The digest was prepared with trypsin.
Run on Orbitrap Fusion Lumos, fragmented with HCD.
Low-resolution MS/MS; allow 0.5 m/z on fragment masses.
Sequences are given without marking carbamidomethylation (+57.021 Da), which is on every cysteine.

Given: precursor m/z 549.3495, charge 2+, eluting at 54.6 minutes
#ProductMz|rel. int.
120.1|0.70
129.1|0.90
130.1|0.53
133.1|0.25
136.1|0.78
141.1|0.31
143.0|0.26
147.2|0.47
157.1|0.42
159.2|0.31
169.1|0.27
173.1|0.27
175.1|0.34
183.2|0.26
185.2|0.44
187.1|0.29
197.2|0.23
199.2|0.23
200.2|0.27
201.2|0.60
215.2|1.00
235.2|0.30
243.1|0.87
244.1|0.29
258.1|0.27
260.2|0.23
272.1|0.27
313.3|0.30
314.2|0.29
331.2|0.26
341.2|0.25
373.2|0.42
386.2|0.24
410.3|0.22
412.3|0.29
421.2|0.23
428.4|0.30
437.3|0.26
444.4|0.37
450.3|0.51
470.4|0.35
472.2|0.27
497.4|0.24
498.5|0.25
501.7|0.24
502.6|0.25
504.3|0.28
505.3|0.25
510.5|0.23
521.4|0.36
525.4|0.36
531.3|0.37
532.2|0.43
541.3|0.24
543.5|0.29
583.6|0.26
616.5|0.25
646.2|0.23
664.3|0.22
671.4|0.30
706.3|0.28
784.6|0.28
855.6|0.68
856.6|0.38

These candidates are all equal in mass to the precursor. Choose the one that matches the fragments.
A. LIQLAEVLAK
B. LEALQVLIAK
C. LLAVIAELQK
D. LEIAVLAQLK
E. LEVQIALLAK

Result: B, LEALQVLIAK. Matched b and y ions: 2 for A, 11 for B, 2 for C, 6 for D and 9 for E.

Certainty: confident
Fragment annotation:
* 129.1 = y1-H2O
* 147.2 = y1
* 200.2 = y2-H2O
* 215.2 = a2
* 243.1 = b2
* 313.3 = y3-H2O
* 331.2 = y3
* 428.4 = y8 2+
* 444.4 = y4
* 543.5 = y5
* 671.4 = y6
* 784.6 = y7
* 855.6 = y8
* 856.6 = y8 M+1